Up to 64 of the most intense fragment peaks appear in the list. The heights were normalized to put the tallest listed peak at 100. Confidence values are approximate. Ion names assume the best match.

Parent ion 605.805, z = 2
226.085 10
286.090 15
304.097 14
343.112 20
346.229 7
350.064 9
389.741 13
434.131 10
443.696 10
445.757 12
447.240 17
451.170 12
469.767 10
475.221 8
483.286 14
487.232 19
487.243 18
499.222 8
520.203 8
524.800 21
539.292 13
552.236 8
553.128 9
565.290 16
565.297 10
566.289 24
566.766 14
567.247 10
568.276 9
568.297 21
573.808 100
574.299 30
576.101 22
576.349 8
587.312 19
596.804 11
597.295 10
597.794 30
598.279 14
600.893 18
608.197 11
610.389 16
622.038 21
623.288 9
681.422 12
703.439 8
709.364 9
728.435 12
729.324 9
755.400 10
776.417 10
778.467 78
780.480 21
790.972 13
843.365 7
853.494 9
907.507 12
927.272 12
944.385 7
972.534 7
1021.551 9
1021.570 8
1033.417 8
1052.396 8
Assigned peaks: {"y5": 610.389, "y6 +A": 681.422, "y7 +P": 778.467, "y7++": 389.741, "y8 +E": 907.507, "y9 +N": 1021.551, "b2 +[Acetyl]-M[Oxidation]N": 304.097, "b6": 729.324, "b9++ +HRL": 568.297, "b2-H2O": 286.090, "parent-CH4SO++": 573.808, "parent-H2O++": 596.804, "parent-NH3++": 597.295, "int PAKHRL": 703.439}
Proposed peptides:
1. [Acetyl]-M[Oxidation]NEPAKHRLG (0.99)
Molecular formula: C50H83N17O16S
Intensity explained: 34%
Organism: Mus musculus
Residues whose order the peaks leave open: H7-L9

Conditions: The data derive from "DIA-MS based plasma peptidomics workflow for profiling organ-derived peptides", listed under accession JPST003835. Sample species: Mus musculus. Experimental condition: material: liver; extract: endogenous peptide extract. There was no protease digestion in this experiment. The measurements were made on timsTOF HT.